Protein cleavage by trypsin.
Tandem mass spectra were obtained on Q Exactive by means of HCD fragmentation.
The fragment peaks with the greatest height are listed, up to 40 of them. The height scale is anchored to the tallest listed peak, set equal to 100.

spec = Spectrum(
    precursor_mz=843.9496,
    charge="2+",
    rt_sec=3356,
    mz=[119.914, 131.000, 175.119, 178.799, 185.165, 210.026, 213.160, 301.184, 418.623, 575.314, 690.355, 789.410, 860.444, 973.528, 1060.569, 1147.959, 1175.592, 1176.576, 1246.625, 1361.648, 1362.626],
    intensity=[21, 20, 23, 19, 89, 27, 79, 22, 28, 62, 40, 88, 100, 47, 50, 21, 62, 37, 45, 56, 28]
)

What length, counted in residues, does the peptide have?
The peptide has 16 residues.

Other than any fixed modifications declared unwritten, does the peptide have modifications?
Modifications to report: none.

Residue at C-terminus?
It is arginine (R).

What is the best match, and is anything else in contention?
{"VLLDADSLAVDSALER": "confident"}

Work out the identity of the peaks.
- y1, 175.12
- a2, 185.17
- b2, 213.16
- y5, 575.31
- y7, 789.41
- y8, 860.44
- y9, 973.53
- y10, 1060.57
- y11, 1175.59
- y12, 1246.63
- y13, 1361.65